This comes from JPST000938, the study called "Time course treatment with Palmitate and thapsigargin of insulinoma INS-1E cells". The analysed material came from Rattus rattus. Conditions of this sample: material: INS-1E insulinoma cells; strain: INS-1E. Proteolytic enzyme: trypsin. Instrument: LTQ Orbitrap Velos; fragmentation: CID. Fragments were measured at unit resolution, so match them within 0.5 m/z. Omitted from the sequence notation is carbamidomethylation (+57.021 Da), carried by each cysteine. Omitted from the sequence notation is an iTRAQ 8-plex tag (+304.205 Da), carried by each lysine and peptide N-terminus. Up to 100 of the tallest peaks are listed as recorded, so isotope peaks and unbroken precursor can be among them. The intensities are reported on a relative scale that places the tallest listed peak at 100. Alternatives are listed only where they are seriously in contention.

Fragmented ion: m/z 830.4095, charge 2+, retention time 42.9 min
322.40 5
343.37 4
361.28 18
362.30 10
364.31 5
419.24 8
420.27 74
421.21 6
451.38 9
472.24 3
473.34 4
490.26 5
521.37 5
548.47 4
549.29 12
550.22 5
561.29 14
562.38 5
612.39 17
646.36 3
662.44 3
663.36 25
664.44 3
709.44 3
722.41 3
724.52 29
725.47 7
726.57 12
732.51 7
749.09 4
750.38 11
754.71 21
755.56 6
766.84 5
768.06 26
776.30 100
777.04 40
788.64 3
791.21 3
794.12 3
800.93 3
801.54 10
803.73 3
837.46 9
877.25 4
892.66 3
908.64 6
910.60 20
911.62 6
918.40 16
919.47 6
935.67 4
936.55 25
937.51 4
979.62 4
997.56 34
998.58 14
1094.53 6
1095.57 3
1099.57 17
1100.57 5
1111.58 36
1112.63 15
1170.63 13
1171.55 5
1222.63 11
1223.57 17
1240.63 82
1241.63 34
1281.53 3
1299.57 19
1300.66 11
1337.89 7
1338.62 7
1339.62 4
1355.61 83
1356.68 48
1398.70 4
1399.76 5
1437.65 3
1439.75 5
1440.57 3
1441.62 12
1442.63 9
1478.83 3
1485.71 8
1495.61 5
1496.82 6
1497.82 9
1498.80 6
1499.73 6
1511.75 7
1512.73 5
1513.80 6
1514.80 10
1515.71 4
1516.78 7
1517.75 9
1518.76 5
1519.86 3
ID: DENSSVYAEVSR [99%]
Modified residues: only the fixed ones | Elemental formula: C62[13C]7H110N19[15N]O27 | Monoisotopic mass: 1658.8054 Da | Precursor error: -0.6 ppm | Bond coverage: 11 of 11 | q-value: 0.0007 | Measured neutral mass: 1658.804 Da | Order not shown by the fragments: none
Ion assignments: {"361.28": "y3", "420.27": "b1", "421.21": "b1 isotope", "472.24": "y4-H2O", "473.34": "y4-NH3", "521.37": "a2", "549.29": "b2", "550.22": "b2 isotope", "561.29": "y5", "562.38": "y5 isotope", "646.36": "b3-NH3", "663.36": "b3", "664.44": "b3 isotope", "722.41": "a4", "724.52": "y6", "725.47": "y6 isotope", "732.51": "b4-H2O", "750.38": "b4", "837.46": "b5", "910.60": "y8", "911.62": "y8 isotope", "936.55": "b6", "937.51": "b6 isotope", "979.62": "y9-H2O", "997.56": "y9", "998.58": "y9 isotope", "1094.53": "y10-NH3", "1095.57": "y10-NH3 isotope", "1099.57": "b7", "1100.57": "b7 isotope", "1111.58": "y10", "1112.63": "y10 isotope", "1170.63": "b8", "1171.55": "b8 isotope", "1222.63": "y11-H2O", "1223.57": "y11-NH3", "1240.63": "y11", "1241.63": "y11 isotope", "1299.57": "b9", "1300.66": "b9 isotope", "1398.70": "b10", "1485.71": "b11"}